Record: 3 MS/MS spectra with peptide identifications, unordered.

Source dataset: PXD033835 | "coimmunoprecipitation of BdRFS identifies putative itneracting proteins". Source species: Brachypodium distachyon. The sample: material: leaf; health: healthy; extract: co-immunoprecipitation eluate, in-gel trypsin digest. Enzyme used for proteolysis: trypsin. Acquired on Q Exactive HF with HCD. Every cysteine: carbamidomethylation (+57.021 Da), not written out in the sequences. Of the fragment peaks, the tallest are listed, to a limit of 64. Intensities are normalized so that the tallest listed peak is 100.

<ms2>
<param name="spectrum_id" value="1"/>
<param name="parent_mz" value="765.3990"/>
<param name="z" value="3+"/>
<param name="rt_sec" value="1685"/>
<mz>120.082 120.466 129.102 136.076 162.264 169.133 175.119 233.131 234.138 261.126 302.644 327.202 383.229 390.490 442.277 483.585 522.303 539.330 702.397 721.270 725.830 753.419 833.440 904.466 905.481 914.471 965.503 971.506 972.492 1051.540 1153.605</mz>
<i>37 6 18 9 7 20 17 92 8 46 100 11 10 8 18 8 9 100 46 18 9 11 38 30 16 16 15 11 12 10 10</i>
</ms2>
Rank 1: M(ox)IPTKPMVVETFAMYPPLGR (85%)
Monoisotopic mass: 2293.1673 Da
Cleavages seen: 8 of 19
Organism: Brachypodium distachyon
Labelled peaks: 175.119 [y1], 442.277 [y4], 539.330 [y5], 702.397 [y6], 833.440 [y7], 904.466 [y8], 1051.540 [y9], 261.126 [b2], 522.303 [y5-NH3], 233.131 [a2], 327.202 [internal PTK], 120.082 [immonium F], 136.076 [immonium Y], 234.138 [a2 13C]

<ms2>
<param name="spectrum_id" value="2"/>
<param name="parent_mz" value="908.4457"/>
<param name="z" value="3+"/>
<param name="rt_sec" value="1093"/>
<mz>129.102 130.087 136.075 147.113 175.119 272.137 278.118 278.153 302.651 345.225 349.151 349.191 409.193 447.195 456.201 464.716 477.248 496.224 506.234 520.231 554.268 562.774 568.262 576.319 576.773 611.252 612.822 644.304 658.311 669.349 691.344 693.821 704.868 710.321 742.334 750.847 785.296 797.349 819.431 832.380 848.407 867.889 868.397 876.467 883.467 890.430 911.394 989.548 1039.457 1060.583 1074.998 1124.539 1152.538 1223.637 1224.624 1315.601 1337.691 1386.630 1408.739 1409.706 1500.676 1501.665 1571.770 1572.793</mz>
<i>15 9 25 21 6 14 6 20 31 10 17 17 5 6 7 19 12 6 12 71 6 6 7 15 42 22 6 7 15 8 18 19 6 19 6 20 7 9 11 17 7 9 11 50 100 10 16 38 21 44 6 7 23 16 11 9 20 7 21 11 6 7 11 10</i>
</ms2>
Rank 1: RDHSDVSNQLYANYAIGKDVQAMK (99%)
Monoisotopic mass: 2722.3133 Da
Cleavages seen: 22 of 23
Labelled peaks: 147.113 [y1], 278.153 [y2], 349.191 [y3], 477.248 [y4], 576.319 [y5], 691.344 [y6], 819.431 [y7], 876.467 [y8], 989.548 [y9], 1060.583 [y10], 1223.637 [y11], 1337.691 [y12], 669.349 [y12²⁺], 1408.739 [y13], 704.868 [y13²⁺], 1571.770 [y14], 272.137 [b2], 409.193 [b3], 496.224 [b4], 611.252 [b5], 710.321 [b6], 797.349 [b7], 911.394 [b8], 456.201 [b8²⁺], 1039.457 [b9], 520.231 [b9²⁺], 1152.538 [b10], 576.773 [b10²⁺], 1315.601 [b11], 658.311 [b11²⁺], 1386.630 [b12], 693.821 [b12²⁺], 1500.676 [b13], 750.847 [b13²⁺], 832.380 [b14²⁺], 867.889 [b15²⁺], 129.102 [y1-H2O], 130.087 [y1-NH3], 447.195 [b8-H2O²⁺], 568.262 [b10-NH3²⁺], 742.334 [b13-NH3²⁺], 1124.539 [a10], 349.151 [internal YAN], 136.075 [immonium Y], 868.397 [b15²⁺ 13C]

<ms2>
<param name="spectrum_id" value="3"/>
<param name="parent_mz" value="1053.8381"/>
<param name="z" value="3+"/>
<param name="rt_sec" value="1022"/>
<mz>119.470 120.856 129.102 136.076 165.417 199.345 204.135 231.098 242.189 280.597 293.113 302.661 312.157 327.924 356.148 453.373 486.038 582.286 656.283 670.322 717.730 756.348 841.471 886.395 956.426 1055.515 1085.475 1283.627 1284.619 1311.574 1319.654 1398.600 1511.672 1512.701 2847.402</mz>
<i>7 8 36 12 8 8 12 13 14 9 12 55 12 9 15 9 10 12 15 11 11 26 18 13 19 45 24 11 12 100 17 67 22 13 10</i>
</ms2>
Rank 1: IKENKEVYEGEVTELSPEEAESSTGGYGK (90%)
Monoisotopic mass: 3158.4779 Da
Cleavages seen: 11 of 28
Organism: Brachypodium distachyon
Labelled peaks: 204.135 [y2], 582.286 [y6], 756.348 [y8], 956.426 [y10], 1085.475 [y11], 1311.574 [y13], 656.283 [y13²⁺], 1398.600 [y14], 1511.672 [y15], 242.189 [b2], 841.471 [b7], 1319.654 [b11], 129.102 [y1-H2O], 231.098 [internal TE], 293.113 [internal YE], 136.076 [immonium Y]